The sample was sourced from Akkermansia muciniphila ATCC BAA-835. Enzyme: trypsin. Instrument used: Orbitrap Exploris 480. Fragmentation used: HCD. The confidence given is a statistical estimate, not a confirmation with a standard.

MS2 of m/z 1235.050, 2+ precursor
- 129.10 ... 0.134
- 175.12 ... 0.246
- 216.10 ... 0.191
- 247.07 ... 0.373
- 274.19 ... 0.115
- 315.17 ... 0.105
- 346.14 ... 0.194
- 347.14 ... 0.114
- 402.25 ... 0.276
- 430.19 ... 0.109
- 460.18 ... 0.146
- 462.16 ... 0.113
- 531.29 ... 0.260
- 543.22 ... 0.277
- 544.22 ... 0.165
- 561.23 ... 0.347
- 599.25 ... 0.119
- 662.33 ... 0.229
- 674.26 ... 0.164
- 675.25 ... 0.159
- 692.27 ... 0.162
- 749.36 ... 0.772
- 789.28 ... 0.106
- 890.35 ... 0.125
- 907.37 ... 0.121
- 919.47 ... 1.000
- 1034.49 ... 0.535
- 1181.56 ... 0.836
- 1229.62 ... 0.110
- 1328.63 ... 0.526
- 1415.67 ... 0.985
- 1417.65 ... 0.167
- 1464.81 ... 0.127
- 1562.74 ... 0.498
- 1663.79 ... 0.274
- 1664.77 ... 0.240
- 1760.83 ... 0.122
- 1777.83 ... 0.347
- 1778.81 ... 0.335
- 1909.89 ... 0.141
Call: MDVNTMNTFSFFDGLSMEQVR [almost certain]
Mods: none; Formula: C106H161N27O35S3; Calculated monoisotopic mass: 2468.0811 Da; Backbone bonds with an ion: 18 of 20; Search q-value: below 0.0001; Measured neutral mass: 2468.085 Da; Order not fixed by the main ion series: M1-D2, G14-L15
Annotation: 175.12 -> y1, 216.10 -> internal NT, 247.07 -> b2, 274.19 -> y2, 315.17 -> internal VNT, 346.14 -> b3, 347.14 -> internal NTM, 402.25 -> y3, 430.19 -> internal DVNT, 460.18 -> b4, 531.29 -> y4, 543.22 -> b5-H2O, 561.23 -> b5, 662.33 -> y5, 674.26 -> b6-H2O, 675.25 -> b6-NH3, 692.27 -> b6, 749.36 -> y6, 890.35 -> b8-NH3, 907.37 -> b8, 919.47 -> y8, 1034.49 -> y9, 1181.56 -> y10, 1328.63 -> y11, 1415.67 -> y12, 1562.74 -> y13, 1663.79 -> y14, 1777.83 -> y15